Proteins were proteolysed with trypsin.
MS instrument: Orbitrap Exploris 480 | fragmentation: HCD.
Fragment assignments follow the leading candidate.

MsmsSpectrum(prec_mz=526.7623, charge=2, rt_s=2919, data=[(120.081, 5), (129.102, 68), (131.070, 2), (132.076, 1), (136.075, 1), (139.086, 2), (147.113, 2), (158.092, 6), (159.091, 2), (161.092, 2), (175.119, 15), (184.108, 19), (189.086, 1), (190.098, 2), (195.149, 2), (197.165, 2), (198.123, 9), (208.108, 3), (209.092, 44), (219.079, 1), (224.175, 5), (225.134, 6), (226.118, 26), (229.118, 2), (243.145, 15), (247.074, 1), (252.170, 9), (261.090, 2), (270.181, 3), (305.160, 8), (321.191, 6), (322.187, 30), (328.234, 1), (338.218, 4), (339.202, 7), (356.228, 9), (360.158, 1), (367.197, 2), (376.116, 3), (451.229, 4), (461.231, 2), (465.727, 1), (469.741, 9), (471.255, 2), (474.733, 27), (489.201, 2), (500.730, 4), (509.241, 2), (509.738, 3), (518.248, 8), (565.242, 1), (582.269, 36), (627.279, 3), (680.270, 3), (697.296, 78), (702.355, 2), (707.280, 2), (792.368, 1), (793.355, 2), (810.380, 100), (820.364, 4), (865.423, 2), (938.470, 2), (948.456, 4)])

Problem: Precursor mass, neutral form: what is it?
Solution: The calculation (m/z − 1.00728) × 2 returns 1051.510 Da.

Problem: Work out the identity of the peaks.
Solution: y6 (810.380), y5 (697.296), y4 (582.269), y2 (322.187), b2-NH3 (226.118), b2 (243.145), y1 (175.119), y7^2+ (469.741), b3 (356.228), parent-NH3^2+ (518.248), y2-NH3 (305.160), b3-NH3 (339.202), y1-NH3 (158.092), b2-H2O (225.134), imm F (120.081), b3-H2O (338.218), y3 (451.229), y5-NH3 (680.270), int DME (376.116), y7 (938.470), y6-NH3 (793.355), int ME (261.090), int LD (229.118), y7-NH3^2+ (461.231), b4 (471.255), int LDME (489.201), y4-NH3 (565.242), int DM-CO (219.079), y6-H2O (792.368), a3 (328.234), int LDM (360.158), int DM (247.074)

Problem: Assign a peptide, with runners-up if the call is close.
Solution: NKLDMEFR (confidence 0.99)

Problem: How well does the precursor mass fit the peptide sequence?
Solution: Error -1.9 ppm vs. calculated m/z 526.7633.

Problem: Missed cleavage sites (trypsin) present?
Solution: Yes; the enzyme missed 1, after K2.

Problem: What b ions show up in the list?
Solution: b2, b3 and b4.

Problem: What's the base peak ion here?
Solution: m/z 810.380 is assigned as y6, that is, the last 6 residues (LDMEFR), charge 1+.